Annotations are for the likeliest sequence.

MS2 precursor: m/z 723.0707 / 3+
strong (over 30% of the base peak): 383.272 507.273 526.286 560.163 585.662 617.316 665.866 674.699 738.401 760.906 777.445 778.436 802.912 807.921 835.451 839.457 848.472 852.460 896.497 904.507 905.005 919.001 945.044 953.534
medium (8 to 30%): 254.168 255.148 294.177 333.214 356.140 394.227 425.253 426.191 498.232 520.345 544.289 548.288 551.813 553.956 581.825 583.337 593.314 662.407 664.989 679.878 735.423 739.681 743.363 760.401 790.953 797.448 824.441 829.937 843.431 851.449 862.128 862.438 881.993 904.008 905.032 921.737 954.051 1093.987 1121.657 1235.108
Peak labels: y3 +VSK at 333.214 | y16^2 at 824.441 | b3 +RIL at 383.272 | b4 +H at 520.345 | b6 +AA at 662.407 | b7 +D at 777.445 | b8 +A at 848.472 | b11^2 +TGR at 581.825 | b14^2 +EVE at 760.401 | b16-H2O^2 at 852.460
Peptide candidates:
* RILHAADATGREVETTLVSK, 0.90
Modifications: none | Formula: C92H159N29O31 | Monoisotopic mass: 2166.1757 Da | Precursor error: +6.7 ppm | Backbone bonds with an ion: 8 of 19 | Observed mass: 2166.190 Da

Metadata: The protease used was trypsin.